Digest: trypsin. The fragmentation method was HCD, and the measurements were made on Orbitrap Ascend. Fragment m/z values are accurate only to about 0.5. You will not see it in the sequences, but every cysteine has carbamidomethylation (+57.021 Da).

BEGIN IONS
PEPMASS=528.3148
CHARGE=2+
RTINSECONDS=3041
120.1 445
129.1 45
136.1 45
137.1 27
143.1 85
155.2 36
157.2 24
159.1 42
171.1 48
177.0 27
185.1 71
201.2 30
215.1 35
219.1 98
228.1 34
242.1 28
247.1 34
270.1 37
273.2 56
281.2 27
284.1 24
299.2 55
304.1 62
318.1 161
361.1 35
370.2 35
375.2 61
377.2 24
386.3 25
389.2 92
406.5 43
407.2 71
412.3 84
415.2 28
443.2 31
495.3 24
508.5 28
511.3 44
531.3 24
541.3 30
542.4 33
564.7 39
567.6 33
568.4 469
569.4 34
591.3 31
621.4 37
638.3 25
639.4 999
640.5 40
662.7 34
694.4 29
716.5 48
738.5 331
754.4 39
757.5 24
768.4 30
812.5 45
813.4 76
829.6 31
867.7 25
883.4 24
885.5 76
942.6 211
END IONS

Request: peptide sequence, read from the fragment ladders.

Converting the precursor at m/z 528.3148 (2+) to neutral mass gives 1054.615 Da.

y series, read from the C-terminus, starting from water plus a proton (19.018):
y? 185.1: +166.1 = a gap, left open
y? 299.2: +114.1 = N
y? 412.3: +113.1 = L/I
y? 511.3: +99.0 = V
y? 568.4: +57.1 = G
y? 639.4: +71.0 = A
y? 738.5: +99.1 = V
y? 885.5: +147.0 = F
y? 942.6: +57.1 = G
Whole peptide (MH+) minus the last y ion: 113.0 = L/I

We read the b series from the N-terminus, starting from a proton (1.007):
b2 171.1: +170.1 = possibly A + V, or G + L/I (order not shown)
b3 318.1: +147.0 = F
b? 757.5: +439.4 = a gap, left open
How far from the last b ion to MH+ minus water? 280.1 = a gap, left open

Together the steps give LGFVAGVLN<166.1>, with each open stretch written as its mass. L = Leu or Ile.

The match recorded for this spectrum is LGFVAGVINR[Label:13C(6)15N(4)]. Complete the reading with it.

Gap 166.1 -> R[Label:13C(6)15N(4)] (166.109)
Whole peptide: calculated 1054.616 Da, measured 1054.615.

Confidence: 99%
Marked peaks:
- imm F, 120.1
- a2, 143.1
- b2, 171.1
- y1, 185.1
- y2-H2O, 281.2
- y2, 299.2
- b3, 318.1
- a4, 389.2
- y3, 412.3
- y4, 511.3
- y5, 568.4
- y5 isotope, 569.4
- y6-H2O, 621.4
- y6, 639.4
- y6 isotope, 640.5
- y7, 738.5
- b8, 757.5
- y8, 885.5
- y9, 942.6